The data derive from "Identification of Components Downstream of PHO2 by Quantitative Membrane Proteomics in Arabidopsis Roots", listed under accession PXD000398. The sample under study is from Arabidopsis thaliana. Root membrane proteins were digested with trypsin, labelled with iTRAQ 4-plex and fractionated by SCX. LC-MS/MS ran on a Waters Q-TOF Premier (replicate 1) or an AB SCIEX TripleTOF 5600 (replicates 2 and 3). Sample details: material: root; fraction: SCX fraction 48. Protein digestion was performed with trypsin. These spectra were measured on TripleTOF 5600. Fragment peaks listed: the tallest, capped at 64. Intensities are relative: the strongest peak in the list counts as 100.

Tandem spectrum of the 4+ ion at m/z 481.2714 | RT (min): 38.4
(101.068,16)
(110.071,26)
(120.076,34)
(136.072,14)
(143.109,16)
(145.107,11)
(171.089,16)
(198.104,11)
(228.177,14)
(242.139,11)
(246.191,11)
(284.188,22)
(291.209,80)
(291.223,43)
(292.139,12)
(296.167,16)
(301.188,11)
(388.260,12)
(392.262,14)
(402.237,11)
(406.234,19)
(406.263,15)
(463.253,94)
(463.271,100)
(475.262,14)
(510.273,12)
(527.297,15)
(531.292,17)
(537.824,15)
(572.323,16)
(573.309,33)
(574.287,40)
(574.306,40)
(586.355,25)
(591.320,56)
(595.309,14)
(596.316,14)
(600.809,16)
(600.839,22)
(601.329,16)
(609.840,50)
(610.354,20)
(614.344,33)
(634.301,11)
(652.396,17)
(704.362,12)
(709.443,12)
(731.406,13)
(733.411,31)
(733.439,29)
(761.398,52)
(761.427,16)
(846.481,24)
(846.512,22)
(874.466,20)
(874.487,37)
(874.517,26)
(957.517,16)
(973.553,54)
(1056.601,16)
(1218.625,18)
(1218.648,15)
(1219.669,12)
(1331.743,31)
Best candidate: (+144.10)-RPESFIVTSGLQGDK(+144.10)
Reliability: 99%
Modified residues: an iTRAQ 4-plex tag on the N-terminus and an iTRAQ 4-plex tag on K15; Calculated monoisotopic mass: 1921.0513 Da; Precursor mass error: +2.7 ppm; Explained intensity: 50%; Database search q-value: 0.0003; Observed mass: 1921.056 Da; Order taken from the database: R1-E3, T8-S9
Fragment assignments:
m/z 291.209: y1
m/z 406.234: y2
m/z 463.271: y3
m/z 591.320: y4
m/z 296.167: y4²⁺
m/z 761.427: y6
m/z 475.262: y8²⁺
m/z 527.297: b3
m/z 614.344: b4
m/z 761.398: b5
m/z 874.487: b6
m/z 973.553: b7
m/z 1218.648: b10
m/z 609.840: b10²⁺
m/z 1331.743: b11
m/z 573.309: y4-H2O
m/z 574.287: y4-NH3
m/z 510.273: b3-NH3
m/z 596.316: b4-H2O
m/z 1056.601: b8-H2O
m/z 572.323: b9-H2O²⁺
m/z 600.839: b10-H2O²⁺
m/z 601.329: b10-NH3²⁺
m/z 733.411: a5
m/z 145.107: intact tag